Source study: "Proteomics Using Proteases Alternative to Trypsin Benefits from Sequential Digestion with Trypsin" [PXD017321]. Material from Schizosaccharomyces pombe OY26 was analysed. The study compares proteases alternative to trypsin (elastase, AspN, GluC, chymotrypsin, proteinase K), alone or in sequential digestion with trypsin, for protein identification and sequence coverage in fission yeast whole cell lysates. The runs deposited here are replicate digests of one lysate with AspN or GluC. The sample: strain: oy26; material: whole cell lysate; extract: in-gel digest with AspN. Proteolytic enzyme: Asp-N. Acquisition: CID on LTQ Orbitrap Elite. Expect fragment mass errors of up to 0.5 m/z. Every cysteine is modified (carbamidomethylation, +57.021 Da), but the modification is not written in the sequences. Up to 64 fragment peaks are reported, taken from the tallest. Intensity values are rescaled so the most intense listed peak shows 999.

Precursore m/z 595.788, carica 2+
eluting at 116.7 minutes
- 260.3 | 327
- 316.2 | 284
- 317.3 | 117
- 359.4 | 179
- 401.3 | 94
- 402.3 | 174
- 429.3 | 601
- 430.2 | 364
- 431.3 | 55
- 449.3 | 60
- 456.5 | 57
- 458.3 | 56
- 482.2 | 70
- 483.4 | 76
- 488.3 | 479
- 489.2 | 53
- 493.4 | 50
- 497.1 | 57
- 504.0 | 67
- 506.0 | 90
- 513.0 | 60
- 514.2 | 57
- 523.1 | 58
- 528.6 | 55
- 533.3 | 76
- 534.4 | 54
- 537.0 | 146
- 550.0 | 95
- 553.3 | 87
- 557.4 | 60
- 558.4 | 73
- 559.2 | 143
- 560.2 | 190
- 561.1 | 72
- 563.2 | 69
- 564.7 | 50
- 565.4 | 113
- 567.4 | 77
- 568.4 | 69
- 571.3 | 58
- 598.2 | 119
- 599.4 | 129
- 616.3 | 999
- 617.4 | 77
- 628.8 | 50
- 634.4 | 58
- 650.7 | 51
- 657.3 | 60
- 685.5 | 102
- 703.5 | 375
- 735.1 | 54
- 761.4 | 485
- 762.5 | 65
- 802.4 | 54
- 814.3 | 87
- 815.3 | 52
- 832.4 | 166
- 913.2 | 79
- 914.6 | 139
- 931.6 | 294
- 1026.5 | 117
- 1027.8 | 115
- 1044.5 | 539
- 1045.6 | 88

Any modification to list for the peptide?
No, none to report.

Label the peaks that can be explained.
260.3 y2 +LQ, 359.4 y3 +V, 488.3 y4 +E, 761.4 y6 +WS, 616.3 b5, 703.5 b6 +S, 832.4 b7 +E, 931.6 b8 +V, 1044.5 b9 +L, 557.4 y5-H2O, 558.4 y5-NH3, 598.2 b5-H2O, 599.4 b5-NH3, 685.5 b6-H2O, 814.3 b7-H2O, 914.6 b8-NH3, 1026.5 b9-H2O, 402.3 a4, 489.2 y4 isotope, 617.4 b5 isotope, 762.5 y6 isotope, 1045.6 b9 isotope

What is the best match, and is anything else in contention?
DSNLWSEVLQ
ID confidence: very high, 99%

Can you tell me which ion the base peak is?
m/z 616.3 corresponds to b5, i.e. the first 5 residues (DSNLW), charge 1+.

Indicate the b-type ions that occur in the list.
b5, b6, b7, b8 and b9.

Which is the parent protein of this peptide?
Probable clathrin heavy chain (chc1, Q10161), residues 949 to 958.